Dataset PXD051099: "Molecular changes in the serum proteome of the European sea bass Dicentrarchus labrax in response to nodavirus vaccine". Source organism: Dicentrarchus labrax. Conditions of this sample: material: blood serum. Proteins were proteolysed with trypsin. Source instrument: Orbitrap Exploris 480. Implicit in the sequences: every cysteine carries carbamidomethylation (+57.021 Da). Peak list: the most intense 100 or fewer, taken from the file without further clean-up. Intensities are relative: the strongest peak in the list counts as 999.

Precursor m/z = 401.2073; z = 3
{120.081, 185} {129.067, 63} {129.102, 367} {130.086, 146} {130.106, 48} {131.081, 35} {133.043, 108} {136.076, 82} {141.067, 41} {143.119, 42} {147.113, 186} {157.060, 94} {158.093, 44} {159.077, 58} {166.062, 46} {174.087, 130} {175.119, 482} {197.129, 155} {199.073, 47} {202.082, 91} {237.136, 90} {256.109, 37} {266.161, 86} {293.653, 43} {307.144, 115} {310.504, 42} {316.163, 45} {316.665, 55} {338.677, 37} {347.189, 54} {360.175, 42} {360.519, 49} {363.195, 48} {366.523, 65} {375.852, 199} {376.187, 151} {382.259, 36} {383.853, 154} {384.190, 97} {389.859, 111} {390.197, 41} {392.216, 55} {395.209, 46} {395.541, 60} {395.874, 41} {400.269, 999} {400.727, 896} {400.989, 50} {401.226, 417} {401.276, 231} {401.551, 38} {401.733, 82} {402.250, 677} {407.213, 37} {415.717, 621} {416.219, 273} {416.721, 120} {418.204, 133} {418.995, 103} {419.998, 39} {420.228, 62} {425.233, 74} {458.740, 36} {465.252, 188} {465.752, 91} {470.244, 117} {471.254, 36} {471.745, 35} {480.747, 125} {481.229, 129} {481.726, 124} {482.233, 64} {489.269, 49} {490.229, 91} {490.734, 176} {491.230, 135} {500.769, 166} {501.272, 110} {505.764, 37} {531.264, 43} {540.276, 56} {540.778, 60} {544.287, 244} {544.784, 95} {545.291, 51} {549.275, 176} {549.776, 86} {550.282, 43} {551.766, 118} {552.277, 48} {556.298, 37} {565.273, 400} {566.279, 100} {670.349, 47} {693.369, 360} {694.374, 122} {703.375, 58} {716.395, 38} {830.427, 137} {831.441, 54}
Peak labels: 175.119 y1+ +R, 418.204 y3+ +NE, 565.273 y4+ +F, 693.369 y5+ +K, 347.189 y5++, 830.427 y6+ +H, 415.717 y6++, 465.252 y7++ +V, 310.504 y7+++, 500.769 y8++ +A, 544.287 y9++ +S, 363.195 y9+++, 202.082 b2+ +NS, 158.093 y1-NH3+, 338.677 y5-NH3++, 174.087 a2+, 395.209 precursor-H2O+++, 120.081 F immonium, 395.541 precursor-H2O+++ isotope, 395.874 precursor-H2O+++ 2nd isotope, 416.219 y6++ isotope, 416.721 y6++ 2nd isotope, 465.752 y7++ isotope, 501.272 y8++ isotope, 544.784 y9++ isotope, 545.291 y9++ 2nd isotope, 566.279 y4+ isotope, 694.374 y5+ isotope
Match: NSAVHKFNER
Assignment confidence: near certain, 99%
Mods: none | Calculated monoisotopic mass: 1200.6000 Da | Matched intensity: 34% | Backbone bonds with an ion: 8 of 9 | Source protein: Cystatin kininogen-type domain-containing protein (kng1, A0A8P4KQN8) | Position in protein: 122-131 | Observed mass: 1200.600 Da | Residues the ladder does not order: N8-E9